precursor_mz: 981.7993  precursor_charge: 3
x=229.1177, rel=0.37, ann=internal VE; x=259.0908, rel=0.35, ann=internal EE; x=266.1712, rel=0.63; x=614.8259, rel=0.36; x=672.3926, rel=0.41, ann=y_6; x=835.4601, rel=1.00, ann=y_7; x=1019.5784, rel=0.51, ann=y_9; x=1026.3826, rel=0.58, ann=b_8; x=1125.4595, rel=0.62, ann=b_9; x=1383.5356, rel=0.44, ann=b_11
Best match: [Acetyl]-MDDDHEQLVEELEAVEAIYPDLLSK
Confidence: 90%
Lower-ranked matches: none close
Mods: acetylation on the N-terminus | Share of listed intensity explained: 81% | Bond coverage: 6 of 24 | Protein match: Protein IMPACT homolog (YIH1, P25637) | Taxon: Saccharomyces cerevisiae | Precursor neutral mass: 2942.376 Da

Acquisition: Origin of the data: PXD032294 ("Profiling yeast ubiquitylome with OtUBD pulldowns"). The analysed material came from Saccharomyces cerevisiae. Protease: trypsin. MS/MS acquired on Q Exactive.